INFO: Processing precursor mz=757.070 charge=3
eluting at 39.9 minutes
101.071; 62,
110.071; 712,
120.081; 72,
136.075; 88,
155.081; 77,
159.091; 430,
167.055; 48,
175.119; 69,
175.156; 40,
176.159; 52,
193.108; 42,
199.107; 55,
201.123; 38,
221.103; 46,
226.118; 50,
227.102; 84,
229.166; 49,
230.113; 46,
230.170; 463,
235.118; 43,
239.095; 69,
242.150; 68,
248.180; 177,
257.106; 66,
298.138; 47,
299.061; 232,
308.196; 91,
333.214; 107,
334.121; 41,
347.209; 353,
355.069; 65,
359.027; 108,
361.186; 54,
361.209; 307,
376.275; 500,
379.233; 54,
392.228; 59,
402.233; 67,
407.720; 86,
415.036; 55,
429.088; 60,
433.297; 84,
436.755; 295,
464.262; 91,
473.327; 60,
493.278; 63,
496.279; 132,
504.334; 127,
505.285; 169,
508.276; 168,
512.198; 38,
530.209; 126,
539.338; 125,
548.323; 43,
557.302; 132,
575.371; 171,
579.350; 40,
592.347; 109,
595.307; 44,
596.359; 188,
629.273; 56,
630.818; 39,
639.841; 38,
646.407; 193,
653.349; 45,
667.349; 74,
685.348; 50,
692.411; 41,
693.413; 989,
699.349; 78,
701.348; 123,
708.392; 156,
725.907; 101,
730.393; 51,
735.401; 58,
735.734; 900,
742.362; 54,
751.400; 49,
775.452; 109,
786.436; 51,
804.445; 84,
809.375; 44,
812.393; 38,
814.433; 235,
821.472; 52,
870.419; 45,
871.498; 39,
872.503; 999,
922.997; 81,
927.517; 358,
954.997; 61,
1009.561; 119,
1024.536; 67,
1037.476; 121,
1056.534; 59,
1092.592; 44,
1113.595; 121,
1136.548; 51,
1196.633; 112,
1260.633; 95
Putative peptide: [+229.1629]-MPENILWM[+15.9949]HPEAAQK[+229.1629]
Match probability: 0.99
Mods: a TMT 6/10/11-plex tag on the N-terminus, oxidation on M8 and a TMT 6/10/11-plex tag on K15; Molecular formula: C96[13C]8H163N23[15N]2O27S2; Calculated monoisotopic mass: 2268.1801 Da; Intensity explained: 55%; Bonds covered: 12 of 14; Neutral mass: 2268.188 Da; Order taken from the database: P2-N4
Ion assignments: y1 (376.275) | y2 (504.334) | y3 (575.371) | y4 (646.407) | y5 (775.452) | y6 (872.503) | y6^2+ (436.755) | y7 (1009.561) | y7^2+ (505.285) | y14^2+ (954.997) | b1 (361.209) | b4 (701.348) | b5 (814.433) | b6 (927.517) | b7 (1113.595) | b8 (1260.633) | b9^2+ (699.349) | b11^2+ (812.393) | y7-H2O^2+ (496.279) | y8-CH4SO (1092.592) | y14-CH4SO^2+ (922.997) | b8-CH4SO (1196.633) | a1 (333.214) | a5 (786.436) | parent-CH4SO^3+ (735.734) | int(PE-CO) (199.107) | int(PE) (227.102) | int(HP) (235.118) | int(PEA) (298.138) | int(WM[+15.9949]) (334.121) | Imm-Q (101.071) | Imm-H (110.071) | Imm-W (159.091) | cleaved tag (230.170)

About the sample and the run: Species sampled: Oceanidesulfovibrio marinus. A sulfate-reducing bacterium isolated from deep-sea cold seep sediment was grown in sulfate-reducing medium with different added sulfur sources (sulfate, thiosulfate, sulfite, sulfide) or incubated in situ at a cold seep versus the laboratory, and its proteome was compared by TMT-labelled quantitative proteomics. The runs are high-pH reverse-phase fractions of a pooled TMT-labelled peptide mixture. Conditions of this sample: run type: fraction series; strain: CS1; material: cells. The digesting enzyme was trypsin. Instrument: Q Exactive Plus; fragmentation: HCD.